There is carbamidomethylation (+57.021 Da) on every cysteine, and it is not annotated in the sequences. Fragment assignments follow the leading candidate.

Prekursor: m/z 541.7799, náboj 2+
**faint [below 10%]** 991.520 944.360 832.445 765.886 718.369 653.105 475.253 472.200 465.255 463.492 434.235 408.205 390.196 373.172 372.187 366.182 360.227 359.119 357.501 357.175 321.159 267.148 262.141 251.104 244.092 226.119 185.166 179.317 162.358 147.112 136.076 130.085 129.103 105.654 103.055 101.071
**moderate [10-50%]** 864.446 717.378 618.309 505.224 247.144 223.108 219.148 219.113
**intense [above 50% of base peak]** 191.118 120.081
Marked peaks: {"y1+": 147.112, "y2+": 262.141, "y3+": 390.196, "y4+": 505.224, "y5+": 618.309, "y6+": 717.378, "y7+": 864.446, "b2+": 219.113, "b3+": 366.182, "b4+": 465.255, "y1-H2O+": 129.103, "y1-NH3+": 130.085, "y3-H2O+": 372.187, "y3-NH3+": 373.172, "a2+": 191.118, "FV-CO internal": 219.148, "DQ internal": 244.092, "FV internal": 247.144, "IDQ internal": 357.175, "DQD internal": 359.119, "FVI internal": 360.227, "FVID internal": 475.253, "Imm-Q": 101.071, "Imm-F": 120.081}
Proposed peptide: AFFVIDQDK (0.99)
Modified residues: none
Elemental formula: C51H75N11O15
Precursor error: +0.8 ppm
Explained intensity: 88%
Cleavages seen: 7 of 8
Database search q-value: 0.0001
Protein match: Parvalbumin-2 (pvalb2, Q9I8V0)
Order not shown by the fragments: A1-F2

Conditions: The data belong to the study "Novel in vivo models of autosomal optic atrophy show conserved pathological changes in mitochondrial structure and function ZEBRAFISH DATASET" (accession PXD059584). Sample species: Danio rerio. Recorded for this sample: material: larval heads. The digestion used trypsin. Spectrometer: Q Exactive. Multiply charged fragments may be listed at their singly charged m/z, since the data were charge-deconvoluted.